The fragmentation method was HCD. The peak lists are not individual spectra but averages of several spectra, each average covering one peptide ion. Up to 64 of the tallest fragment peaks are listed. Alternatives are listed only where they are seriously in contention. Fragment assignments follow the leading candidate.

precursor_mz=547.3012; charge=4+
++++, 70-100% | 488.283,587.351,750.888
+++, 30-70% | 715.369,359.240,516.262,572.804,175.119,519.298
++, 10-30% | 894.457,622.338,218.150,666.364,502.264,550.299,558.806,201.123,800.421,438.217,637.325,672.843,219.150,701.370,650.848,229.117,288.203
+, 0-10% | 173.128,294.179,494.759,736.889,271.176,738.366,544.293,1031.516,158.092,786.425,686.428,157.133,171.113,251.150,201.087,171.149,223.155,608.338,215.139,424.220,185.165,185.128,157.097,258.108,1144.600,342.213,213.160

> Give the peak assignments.
175.119 -> y1, 288.203 -> y2, 359.240 -> y3, 488.283 -> y4, 587.351 -> y5, 294.179 -> y5++, 157.097 -> b2, 894.457 -> b8, 1031.516 -> b9, 516.262 -> b9++, 1144.600 -> b10, 572.804 -> b10++, 622.338 -> b11++, 650.848 -> b12++, 715.369 -> b13++, 750.888 -> b14++, 800.421 -> b15++, 158.092 -> y1-NH3, 271.176 -> y2-NH3, 342.213 -> y3-NH3, 157.133 -> internal AI-CO, 171.113 -> internal AV, 185.128 -> internal AI, 185.165 -> internal IV-CO, 201.087 -> internal EA, 201.123 -> internal VE-CO, 213.160 -> internal IV, 223.155 -> internal HI-CO, 229.117 -> internal VE, 251.150 -> internal HI, 258.108 -> internal GEA, 738.366 -> internal PFREAH

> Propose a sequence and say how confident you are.
GVPFREAHHIVGEAVVEAIR 0.98

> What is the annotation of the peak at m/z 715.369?
You are looking at b13++ at m/z 715.369, which corresponds to the first 13 residues (GVPFREAHHIVGE), charge 2+.